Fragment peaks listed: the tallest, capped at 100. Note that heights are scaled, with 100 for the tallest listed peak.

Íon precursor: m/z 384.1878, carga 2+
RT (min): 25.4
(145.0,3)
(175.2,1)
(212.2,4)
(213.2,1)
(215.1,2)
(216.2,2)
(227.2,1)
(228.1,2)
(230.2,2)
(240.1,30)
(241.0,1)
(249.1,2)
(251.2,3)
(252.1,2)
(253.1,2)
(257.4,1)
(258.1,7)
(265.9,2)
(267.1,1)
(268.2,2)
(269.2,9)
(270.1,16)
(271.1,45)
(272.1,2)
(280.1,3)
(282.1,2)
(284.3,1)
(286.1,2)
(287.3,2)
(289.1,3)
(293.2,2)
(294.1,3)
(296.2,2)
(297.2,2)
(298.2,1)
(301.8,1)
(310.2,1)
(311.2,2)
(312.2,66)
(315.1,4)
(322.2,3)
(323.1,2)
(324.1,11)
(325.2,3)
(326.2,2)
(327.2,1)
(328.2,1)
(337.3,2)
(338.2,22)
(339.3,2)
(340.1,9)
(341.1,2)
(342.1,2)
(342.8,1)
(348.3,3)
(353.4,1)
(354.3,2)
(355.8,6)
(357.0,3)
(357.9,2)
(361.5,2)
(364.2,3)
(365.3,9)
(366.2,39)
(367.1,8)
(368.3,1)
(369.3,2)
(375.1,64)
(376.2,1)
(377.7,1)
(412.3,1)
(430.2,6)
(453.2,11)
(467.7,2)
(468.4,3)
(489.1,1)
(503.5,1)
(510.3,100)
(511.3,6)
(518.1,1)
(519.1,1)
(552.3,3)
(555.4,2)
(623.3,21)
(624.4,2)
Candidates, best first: {"LSGGDYR": "98%"}
Formula: C32H50N10O12 | Error: +0.1 ppm | Intensity explained: 41% | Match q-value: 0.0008 | Observed mass: 766.361 Da | Stretches of unproven order: L1-G3, Y6-R7
Peak identities: 240.1 (b3-H2O); 258.1 (b3); 297.2 (b4-H2O); 315.1 (b4); 338.2 (y2); 375.1 (precursor-H2O(2+)); 430.2 (b5); 453.2 (y3); 510.3 (y4); 511.3 (y4 isotope)

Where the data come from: Proteins were digested with trypsin. Fragmentation was carried out by CID, with LTQ Orbitrap Velos as the instrument. Fragment masses are of low resolution, good to about 0.5 m/z.